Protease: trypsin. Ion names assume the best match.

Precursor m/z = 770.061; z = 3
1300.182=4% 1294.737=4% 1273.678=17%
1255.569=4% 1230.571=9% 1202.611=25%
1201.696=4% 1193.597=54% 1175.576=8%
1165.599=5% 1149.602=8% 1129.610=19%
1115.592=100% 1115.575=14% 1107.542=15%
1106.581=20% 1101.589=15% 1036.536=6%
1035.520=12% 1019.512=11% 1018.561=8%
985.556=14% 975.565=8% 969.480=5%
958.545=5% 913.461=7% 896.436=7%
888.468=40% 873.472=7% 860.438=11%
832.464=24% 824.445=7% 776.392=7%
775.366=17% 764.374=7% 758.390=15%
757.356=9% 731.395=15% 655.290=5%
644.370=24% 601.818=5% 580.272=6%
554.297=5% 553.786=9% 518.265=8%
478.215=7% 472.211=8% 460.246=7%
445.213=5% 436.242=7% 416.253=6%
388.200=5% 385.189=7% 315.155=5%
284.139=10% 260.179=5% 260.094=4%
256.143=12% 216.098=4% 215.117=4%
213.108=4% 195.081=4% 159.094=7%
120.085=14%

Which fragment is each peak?
| m/z | ion |
|---|---|
| 644.37 | y5 |
| 731.40 | y6 |
| 832.46 | y7 |
| 1018.56 | y8 |
| 1115.59 | y9 |
| 1202.61 | y10 |
| 601.82 | y10++ |
| 1273.68 | y11 |
| 478.22 | b4 |
| 775.37 | b7 |
| 388.20 | b7++ |
| 888.47 | b8 |
| 1035.52 | b9 |
| 518.27 | b9++ |
| 1106.58 | b10 |
| 553.79 | b10++ |
| 1193.60 | b11 |
| 758.39 | y13-H2O++ |
| 985.56 | y17-NH3++ |
| 757.36 | b7-H2O |
| 1129.61 | b11-CH4SO |
| 1175.58 | b11-H2O |
| 1165.60 | a11 |
| 764.37 | precursor-NH3+++ |
| 256.14 | int. PW-CO |
| 284.14 | int. PW |
| 385.19 | int. PWT |
| 159.09 | imm W |
| 554.30 | b10++ isotope |
| 1036.54 | b9 isotope |

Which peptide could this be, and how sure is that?
M[+15.9949]SSRPISLFASPWTSPTWLK - confident

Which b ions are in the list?
b4, b7, b8, b9, b10 and b11.